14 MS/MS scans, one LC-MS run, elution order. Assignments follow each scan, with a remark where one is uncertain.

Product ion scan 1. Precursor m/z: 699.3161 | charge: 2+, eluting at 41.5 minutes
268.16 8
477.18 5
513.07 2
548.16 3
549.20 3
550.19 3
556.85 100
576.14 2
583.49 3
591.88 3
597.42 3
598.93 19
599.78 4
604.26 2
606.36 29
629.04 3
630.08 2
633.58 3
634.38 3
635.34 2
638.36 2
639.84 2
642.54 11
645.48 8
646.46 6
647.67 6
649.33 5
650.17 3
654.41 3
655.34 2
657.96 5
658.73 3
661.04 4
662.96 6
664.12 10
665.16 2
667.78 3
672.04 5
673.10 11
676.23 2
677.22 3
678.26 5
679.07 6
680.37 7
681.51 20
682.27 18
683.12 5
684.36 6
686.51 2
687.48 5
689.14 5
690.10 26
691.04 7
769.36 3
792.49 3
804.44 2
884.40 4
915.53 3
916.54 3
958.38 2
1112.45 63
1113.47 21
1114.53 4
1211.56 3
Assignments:
477.18	y5
606.36	y6
769.36	y7
884.40	y8
1112.45	y10
556.85	y10 2+
1211.56	y11
792.49	b7
268.16	b3-H2O
690.10	p-H2O 2+
1113.47	y10 iso1
Leading candidate: VSVPMDYEN(+0.98)GASK (prob. 90%)

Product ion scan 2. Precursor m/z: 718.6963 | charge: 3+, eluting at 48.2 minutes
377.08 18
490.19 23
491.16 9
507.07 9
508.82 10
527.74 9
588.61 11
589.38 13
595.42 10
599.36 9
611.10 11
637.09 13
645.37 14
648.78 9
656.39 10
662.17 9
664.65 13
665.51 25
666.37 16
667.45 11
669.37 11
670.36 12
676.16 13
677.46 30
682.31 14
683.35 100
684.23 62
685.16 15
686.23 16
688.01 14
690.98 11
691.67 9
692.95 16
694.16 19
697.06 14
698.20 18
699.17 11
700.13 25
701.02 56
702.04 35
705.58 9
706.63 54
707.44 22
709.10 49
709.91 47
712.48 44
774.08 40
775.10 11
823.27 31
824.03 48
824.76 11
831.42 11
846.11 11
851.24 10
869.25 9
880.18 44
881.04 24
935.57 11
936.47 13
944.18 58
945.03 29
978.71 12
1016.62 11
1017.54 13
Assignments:
1016.62	y9
508.82	y9 2+
645.37	y11 2+
774.08	y13 2+
823.27	y14 2+
880.18	y15 2+
944.18	y16 2+
490.19	b4-H2O
377.08	y3 or b3-H2O
712.48	p-H2O 3+
491.16	b4-H2O iso1
Leading candidate: EHQIVEQLC(+57.02)PGLKDEVMK picked at isotope +1 (prob. 99%)

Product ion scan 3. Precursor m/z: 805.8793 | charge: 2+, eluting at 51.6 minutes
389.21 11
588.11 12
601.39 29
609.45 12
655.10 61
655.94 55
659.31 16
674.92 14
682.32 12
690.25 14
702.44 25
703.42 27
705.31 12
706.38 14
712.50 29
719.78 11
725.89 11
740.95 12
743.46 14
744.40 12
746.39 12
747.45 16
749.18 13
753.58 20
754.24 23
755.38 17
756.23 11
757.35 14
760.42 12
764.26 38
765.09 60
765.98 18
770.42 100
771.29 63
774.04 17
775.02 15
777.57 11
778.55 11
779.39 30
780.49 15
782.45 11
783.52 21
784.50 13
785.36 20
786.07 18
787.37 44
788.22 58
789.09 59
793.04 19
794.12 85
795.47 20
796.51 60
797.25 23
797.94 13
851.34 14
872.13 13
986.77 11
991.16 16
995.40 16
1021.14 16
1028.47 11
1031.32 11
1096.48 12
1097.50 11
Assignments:
389.21	y3
601.39	y5
764.26	y6
851.34	y7
995.40	y9
1096.48	y10
712.50	y13 2+
746.39	y6-H2O
796.51	p-H2O 2+
Leading candidate: WPTETGSSYPDTLR picked at isotope +1 (prob. 99%)

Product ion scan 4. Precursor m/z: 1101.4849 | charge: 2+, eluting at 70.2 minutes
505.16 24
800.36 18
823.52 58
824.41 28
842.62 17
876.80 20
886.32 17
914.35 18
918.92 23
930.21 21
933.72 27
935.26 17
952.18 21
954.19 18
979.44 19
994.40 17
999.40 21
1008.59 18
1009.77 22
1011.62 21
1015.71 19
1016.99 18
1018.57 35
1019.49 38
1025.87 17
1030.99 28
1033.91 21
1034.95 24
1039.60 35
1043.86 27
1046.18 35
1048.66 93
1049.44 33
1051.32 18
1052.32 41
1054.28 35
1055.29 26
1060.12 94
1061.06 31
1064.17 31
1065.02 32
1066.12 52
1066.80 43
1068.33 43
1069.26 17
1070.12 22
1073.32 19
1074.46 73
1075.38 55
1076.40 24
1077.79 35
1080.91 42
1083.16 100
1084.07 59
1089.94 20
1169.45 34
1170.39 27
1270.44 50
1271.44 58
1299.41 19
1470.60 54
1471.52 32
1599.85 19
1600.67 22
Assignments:
505.16	y5
1054.28	y10
1169.45	y11
1270.44	y12
1470.60	y14
1599.85	y15
914.35	b9-NH3
800.36	b8-H2O or y15 2+
1055.29	y10 iso1
1170.39	y11 iso1
1471.52	y14 iso1
1600.67	y15 iso1
Leading candidate: GLFNGLESLTDC(+57.02)C(+57.02)GGDGTTAR picked at isotope +1 (prob. 85%); something unlisted (prob. 15%)

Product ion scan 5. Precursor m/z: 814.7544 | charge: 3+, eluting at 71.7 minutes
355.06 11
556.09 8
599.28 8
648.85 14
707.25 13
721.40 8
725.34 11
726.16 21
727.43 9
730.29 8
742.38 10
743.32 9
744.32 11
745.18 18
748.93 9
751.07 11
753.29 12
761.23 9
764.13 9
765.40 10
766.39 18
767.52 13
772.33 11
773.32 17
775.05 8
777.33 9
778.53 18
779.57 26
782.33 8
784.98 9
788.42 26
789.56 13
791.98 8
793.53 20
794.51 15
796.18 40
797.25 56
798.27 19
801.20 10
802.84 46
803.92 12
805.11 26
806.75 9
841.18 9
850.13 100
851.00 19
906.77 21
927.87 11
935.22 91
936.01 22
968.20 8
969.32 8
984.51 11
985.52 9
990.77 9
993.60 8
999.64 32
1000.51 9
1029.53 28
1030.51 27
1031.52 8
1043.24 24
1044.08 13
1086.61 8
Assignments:
1029.53	y9
850.13	y15 2+
906.77	y16 2+
935.22	y17 2+
999.64	y18 2+
1043.24	y19 2+
556.09	b7-NH3
725.34	b9-H2O
797.25	b10-NH3
798.27	b10-NH3 iso1
Leading candidate: AGGGNSEGIAPFLQLPHFTEATVK picked at isotope +1 (prob. 90%)

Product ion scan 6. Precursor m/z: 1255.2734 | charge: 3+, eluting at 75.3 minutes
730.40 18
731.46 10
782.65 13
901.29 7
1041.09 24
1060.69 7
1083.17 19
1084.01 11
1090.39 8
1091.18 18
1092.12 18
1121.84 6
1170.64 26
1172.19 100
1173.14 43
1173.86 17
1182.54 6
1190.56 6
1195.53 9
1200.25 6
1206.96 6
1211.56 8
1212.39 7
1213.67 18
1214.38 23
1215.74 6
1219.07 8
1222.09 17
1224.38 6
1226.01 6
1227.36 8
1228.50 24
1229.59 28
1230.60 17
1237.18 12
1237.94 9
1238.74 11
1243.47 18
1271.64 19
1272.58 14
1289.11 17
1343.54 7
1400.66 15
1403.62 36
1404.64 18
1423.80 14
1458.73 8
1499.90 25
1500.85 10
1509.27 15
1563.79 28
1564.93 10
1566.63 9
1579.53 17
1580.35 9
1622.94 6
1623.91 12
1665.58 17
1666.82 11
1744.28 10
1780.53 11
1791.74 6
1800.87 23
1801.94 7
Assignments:
730.40	y7
1170.64	y11
1271.64	y12
1400.66	y13
1563.79	y14
782.65	y14 2+
1041.09	y19 2+
1090.39	y20 2+
1172.19	y21 2+
1222.09	y22 2+
1343.54	y25 2+
1237.18	b24-H2O 2+
731.46	y7 iso1
1272.58	y12 iso1
1564.93	y14 iso1
Leading candidate: IASETSPGSSC(+57.02)SVGVYVNC(+57.02)GSVYETPETLGATQLLK picked at isotope +2 (prob. 85%); something unlisted (prob. 15%)

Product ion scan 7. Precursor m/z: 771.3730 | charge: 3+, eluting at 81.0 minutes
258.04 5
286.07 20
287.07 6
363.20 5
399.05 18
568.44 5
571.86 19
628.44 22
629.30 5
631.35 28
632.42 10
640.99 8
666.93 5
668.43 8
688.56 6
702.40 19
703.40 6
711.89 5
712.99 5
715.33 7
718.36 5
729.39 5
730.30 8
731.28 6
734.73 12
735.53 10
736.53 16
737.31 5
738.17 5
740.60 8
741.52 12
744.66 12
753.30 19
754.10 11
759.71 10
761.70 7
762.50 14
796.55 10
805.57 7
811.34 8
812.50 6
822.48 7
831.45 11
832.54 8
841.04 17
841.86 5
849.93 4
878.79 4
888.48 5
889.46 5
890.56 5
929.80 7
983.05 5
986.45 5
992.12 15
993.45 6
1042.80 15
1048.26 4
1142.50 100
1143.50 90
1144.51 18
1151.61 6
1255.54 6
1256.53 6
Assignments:
631.35	y5
702.40	y6
888.48	y7
568.44	y9 2+
740.60	y12 2+
822.48	y13 2+
992.12	y16 2+
668.43	b6
831.45	b7
841.04	b14 2+
796.55	b13-H2O 2+
632.42	y5 iso1
Leading candidate: NTLPLEYSEEC(+57.02)SWAPIFVR picked at isotope +1 (prob. 90%)

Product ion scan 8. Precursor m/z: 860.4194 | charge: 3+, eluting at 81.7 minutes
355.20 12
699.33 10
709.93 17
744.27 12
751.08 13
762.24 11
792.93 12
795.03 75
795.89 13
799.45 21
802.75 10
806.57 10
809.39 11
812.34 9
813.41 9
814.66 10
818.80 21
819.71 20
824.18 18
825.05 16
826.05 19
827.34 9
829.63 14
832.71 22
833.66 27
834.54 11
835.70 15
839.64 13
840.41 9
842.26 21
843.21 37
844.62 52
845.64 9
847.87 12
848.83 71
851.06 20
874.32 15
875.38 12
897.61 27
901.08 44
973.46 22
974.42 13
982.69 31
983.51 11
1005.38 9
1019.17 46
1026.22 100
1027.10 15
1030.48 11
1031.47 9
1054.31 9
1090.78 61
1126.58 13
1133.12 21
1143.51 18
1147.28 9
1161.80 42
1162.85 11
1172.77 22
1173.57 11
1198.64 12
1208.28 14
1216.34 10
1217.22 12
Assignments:
355.20	y3
699.33	y6
812.34	y7
709.93	y12 2+
795.03	y14 2+
844.62	y15 2+
901.08	y16 2+
982.69	y17 2+
1026.22	y18 2+
1090.78	y19 2+
1161.80	y21 2+
827.34	b15 2+
874.32	b8-H2O
1030.48	b10-H2O
973.46	b9-H2O or y17-H2O 2+
1217.22	b22 2+ or y22-H2O 2+
1031.47	b10-H2O iso1
Leading candidate: QEAAESYLVGLFEDTNLC(+57.02)AIHAK (prob. 99%)

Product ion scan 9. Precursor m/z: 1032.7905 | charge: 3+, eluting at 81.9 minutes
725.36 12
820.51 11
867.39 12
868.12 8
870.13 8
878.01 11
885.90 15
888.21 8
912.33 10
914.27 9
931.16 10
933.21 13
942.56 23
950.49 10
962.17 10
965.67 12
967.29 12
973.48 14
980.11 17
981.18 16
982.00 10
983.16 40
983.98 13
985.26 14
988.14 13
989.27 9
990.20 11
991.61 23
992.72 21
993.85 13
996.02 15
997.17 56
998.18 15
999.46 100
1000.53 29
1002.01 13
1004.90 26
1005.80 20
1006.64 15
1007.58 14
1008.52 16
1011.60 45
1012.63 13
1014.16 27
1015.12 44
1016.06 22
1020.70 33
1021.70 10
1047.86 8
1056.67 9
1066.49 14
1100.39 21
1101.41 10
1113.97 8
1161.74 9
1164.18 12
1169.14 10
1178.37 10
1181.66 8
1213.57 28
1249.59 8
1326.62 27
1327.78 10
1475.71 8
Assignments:
985.26	y9
1100.39	y10
1213.57	y11
1326.62	y12
1066.49	b8
885.90	b15 2+
942.56	b16 2+
1113.97	b19 2+
1475.71	b26 2+
820.51	b6 or b14-H2O 2+
1056.67	b18 2+ or y20-H2O 2+
1101.41	y10 iso1
1327.78	y12 iso1
Leading candidate: LFFHDC(+57.02)FVN(+0.98)GC(+57.02)DGSILLDDTSTFTGEK (prob. 85%); something unlisted (prob. 15%)

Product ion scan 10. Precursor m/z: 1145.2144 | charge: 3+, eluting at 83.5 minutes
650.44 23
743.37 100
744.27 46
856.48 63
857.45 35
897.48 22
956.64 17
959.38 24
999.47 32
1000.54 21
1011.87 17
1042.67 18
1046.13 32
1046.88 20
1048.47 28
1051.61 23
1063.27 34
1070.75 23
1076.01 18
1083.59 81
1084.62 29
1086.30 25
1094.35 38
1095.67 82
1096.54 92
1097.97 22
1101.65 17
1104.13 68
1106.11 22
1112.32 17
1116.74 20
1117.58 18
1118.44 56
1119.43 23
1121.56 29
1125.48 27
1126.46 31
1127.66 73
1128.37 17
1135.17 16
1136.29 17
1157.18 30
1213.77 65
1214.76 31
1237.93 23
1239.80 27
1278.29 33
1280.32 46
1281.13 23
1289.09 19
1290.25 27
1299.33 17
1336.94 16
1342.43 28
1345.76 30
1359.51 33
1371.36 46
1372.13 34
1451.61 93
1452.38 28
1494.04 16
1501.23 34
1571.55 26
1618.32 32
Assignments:
743.37	y7
856.48	y8
1042.67	y10
650.44	y12 2+
897.48	y16 2+
1083.59	y19 2+
1157.18	y20 2+
1213.77	y21 2+
1278.29	y22 2+
1371.36	y23 2+
1451.61	y24 2+
1239.80	b20 2+
1289.09	b21 2+
1345.76	b22 2+
1494.04	b25 2+
744.27	y7 iso1
857.45	y8 iso1
Leading candidate: VVSFVC(+57.02)WELFDEQSDEYKESVLPEAVTAR picked at isotope +1 (prob. 90%)

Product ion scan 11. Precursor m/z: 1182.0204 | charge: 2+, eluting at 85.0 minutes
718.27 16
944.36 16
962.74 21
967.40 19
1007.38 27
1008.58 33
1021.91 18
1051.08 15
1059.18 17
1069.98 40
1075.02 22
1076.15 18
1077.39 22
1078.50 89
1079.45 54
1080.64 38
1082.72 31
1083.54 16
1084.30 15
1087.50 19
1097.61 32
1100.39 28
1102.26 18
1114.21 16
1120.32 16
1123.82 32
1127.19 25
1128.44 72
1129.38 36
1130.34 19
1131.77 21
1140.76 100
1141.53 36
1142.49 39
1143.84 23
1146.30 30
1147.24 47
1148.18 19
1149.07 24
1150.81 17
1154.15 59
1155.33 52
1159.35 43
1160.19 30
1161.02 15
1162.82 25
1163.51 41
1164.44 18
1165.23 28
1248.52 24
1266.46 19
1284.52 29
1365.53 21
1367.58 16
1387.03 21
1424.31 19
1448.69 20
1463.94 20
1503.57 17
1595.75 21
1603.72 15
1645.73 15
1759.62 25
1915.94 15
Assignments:
718.27	y6
1007.38	y8
1078.50	y9
1248.52	y11
1448.69	y13
1595.75	y14
1051.08	y19 2+
1284.52	b12
967.40	b9-H2O
1266.46	b12-H2O
1079.45	y9 iso1
Leading candidate: C(+57.02)TADGVYFAEAVAEC(+57.02)SLEDVR picked at isotope +1 (prob. 90%)

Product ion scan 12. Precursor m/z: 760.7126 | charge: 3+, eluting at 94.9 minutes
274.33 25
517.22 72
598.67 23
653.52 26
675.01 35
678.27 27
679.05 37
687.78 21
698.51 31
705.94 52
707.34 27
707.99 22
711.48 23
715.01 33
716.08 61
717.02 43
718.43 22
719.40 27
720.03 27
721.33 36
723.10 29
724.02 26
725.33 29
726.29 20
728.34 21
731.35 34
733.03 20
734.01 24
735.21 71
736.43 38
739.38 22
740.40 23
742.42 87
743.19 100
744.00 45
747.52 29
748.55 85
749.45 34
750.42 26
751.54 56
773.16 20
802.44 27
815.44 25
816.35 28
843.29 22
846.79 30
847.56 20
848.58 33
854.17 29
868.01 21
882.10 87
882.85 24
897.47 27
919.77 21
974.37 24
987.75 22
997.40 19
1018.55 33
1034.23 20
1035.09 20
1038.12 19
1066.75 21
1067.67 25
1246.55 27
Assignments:
517.22	y4
735.21	y6
848.58	y7
725.33	y12 2+
846.79	b15 2+
882.10	b16 2+
987.75	b18 2+
707.34	b13-H2O 2+
1034.23	y18 2+ or y8
Leading candidate: VLGFTTPDEVDAWLFANPMR picked at isotope +1 (prob. 60%); something unlisted (prob. 40%)

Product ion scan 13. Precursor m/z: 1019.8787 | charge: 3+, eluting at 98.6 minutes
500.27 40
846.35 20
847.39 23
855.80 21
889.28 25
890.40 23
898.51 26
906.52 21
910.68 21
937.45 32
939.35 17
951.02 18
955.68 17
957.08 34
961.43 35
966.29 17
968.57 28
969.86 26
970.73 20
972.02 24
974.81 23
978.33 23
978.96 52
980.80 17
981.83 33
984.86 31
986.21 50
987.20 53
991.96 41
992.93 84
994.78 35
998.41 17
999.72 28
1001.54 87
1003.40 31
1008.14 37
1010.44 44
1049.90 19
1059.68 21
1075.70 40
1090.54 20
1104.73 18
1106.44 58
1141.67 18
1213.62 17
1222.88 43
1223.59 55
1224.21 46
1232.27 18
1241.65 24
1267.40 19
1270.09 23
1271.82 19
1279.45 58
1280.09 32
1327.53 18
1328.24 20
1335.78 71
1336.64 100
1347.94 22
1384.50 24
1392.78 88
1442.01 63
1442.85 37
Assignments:
500.27	y4
1106.44	y21 2+
846.35	b9
1241.65	b14
992.93	b21 2+
1222.88	b25 2+
1279.45	b26 2+
1335.78	b27 2+
1442.01	b29 2+
968.57	y8-NH3
1223.59	b14-H2O
1270.09	b26-H2O 2+
Leading candidate: NFLGQAAGSPGAGLSGQTIQESMQLLLLVR picked at isotope +1 (prob. 60%); something unlisted (prob. 40%)

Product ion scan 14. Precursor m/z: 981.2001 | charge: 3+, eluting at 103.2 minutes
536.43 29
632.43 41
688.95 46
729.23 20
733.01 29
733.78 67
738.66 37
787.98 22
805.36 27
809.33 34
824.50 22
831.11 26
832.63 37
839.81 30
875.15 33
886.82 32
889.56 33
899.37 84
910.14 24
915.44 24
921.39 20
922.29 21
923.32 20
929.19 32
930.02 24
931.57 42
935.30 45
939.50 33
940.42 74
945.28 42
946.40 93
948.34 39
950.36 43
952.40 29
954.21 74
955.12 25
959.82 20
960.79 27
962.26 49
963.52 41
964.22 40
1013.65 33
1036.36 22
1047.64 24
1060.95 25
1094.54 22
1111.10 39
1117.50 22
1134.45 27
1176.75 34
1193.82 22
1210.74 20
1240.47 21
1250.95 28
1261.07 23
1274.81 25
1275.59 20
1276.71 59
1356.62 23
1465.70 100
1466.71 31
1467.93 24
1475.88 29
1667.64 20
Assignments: no assignments
Leading candidate: no confident match

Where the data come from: Only two runs are present: one labelled as a control and one labelled 'PDSSalt', probably a salt treatment or a different sample type. The proteins were cleaved with trypsin. Fragmentation by CID. Expect fragment mass errors of up to 0.5 m/z.